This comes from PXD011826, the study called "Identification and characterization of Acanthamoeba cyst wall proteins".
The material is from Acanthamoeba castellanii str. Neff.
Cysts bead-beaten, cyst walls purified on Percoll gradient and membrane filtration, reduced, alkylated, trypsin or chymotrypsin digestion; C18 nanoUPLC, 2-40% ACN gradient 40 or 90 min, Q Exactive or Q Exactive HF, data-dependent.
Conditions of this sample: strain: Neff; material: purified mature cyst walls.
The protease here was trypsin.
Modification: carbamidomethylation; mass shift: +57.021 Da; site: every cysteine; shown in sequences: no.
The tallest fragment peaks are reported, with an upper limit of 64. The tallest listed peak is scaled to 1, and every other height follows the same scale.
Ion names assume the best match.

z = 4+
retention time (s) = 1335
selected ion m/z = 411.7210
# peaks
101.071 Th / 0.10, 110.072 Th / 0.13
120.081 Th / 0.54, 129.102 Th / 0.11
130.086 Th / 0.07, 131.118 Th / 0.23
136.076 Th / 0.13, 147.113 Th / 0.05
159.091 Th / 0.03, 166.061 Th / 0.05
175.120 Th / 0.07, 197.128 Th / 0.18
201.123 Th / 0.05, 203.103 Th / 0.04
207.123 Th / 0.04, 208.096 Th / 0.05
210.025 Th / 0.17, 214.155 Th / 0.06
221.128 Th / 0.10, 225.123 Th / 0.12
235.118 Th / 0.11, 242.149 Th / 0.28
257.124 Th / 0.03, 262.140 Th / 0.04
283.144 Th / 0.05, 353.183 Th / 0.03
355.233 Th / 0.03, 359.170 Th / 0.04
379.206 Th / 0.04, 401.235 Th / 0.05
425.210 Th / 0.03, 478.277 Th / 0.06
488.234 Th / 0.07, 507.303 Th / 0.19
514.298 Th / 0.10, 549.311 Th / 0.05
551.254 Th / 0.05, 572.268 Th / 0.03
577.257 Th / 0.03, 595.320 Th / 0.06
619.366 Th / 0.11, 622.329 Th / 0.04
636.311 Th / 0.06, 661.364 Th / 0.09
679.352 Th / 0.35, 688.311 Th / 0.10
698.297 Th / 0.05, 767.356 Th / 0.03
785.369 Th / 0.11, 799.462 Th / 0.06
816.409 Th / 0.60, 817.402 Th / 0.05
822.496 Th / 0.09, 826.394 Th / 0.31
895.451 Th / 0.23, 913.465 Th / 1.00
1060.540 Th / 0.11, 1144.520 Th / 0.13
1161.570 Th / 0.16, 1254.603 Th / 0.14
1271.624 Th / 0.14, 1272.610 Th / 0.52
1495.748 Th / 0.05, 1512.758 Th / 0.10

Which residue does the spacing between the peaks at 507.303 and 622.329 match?
A gap of 115.026 fits aspartate (D), residue mass 115.027.

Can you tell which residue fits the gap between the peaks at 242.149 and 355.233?
It works out to 113.084, which fits leucine or isoleucine (L/I) (residue mass 113.084).

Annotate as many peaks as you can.
147.113	y1 +K
507.303	y4 +GFR
622.329	y5 +D
679.352	y6 +G
816.409	y7 +H
913.465	y8 +P
1060.540	y9 +F
1161.570	y10 +T
242.149	b2 +LQ
355.233	b3 +I
129.102	y1-H2O
130.086	y1-NH3
895.451	y8-H2O
1271.624	y11-H2O
1272.610	y11-NH3
636.311	y11-H2O++
1512.758	y13-H2O
225.123	b2-NH3
214.155	a2
207.123	int PH-CO
235.118	int PH
101.071	imm Q
110.072	imm H
120.081	imm F

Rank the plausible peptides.
LQIQTFPHGDGFRK
Match confidence: near certain

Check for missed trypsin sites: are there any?
1, on the C-terminal side of R13.

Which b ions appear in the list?
b2 and b3.